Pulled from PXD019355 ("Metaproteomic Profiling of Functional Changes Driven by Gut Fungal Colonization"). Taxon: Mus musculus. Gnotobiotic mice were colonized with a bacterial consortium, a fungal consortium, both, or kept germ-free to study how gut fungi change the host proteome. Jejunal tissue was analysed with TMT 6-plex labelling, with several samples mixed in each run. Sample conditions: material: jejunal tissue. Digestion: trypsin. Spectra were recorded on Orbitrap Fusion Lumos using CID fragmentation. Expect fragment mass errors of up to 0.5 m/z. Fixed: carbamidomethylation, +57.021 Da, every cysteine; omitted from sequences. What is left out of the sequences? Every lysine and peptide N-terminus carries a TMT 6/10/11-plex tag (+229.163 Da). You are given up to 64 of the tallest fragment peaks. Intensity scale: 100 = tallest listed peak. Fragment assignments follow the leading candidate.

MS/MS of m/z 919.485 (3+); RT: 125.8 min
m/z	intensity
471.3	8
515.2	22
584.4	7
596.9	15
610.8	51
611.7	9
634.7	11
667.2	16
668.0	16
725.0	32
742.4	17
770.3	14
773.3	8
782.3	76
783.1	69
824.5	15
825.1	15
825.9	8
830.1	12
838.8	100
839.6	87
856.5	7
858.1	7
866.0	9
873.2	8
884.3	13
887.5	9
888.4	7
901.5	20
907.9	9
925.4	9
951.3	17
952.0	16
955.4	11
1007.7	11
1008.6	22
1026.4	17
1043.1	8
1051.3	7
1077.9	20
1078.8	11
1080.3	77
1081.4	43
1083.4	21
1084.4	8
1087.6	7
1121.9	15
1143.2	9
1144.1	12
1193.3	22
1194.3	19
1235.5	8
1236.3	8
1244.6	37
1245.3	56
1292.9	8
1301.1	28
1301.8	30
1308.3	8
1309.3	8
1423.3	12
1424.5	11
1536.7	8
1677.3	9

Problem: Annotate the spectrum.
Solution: 471.3: y4+, 515.2: b3+, 584.4: y5+, 610.8: b11++, 667.2: b12++, 725.0: b13++, 742.4: y7+ or a6+, 770.3: b6+, 773.3: b14-H2O++, 782.3: b14++, 838.8: b15++, 856.5: a7+, 866.0: y17++, 884.3: b7+, 887.5: b16++, 901.5: y18++, 951.3: b18++, 955.4: b8+, 1007.7: b19++, 1026.4: b9+, 1051.3: b20++, 1080.3: y11+, 1081.4: y11+ 13C, 1083.4: b10+, 1084.4: b10+ 13C, 1121.9: y23++, 1193.3: y12+, 1194.3: y12+ 13C, 1235.5: b24-H2O++, 1244.6: b24++, 1301.1: b25++, 1536.7: y15+

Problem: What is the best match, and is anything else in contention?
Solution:
1. VADALANAAGHLDDLPGALSALSDLH (firm, 99%)

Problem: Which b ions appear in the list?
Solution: b3, b6, b7, b8, b9, b10, b11, b12, b13, b14, b15, b16, b18, b19, b20, b24 and b25.

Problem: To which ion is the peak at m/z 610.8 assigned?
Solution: The ion observed at m/z 610.8 is b11++. It represents the first 11 residues (VADALANAAGH), charge 2+.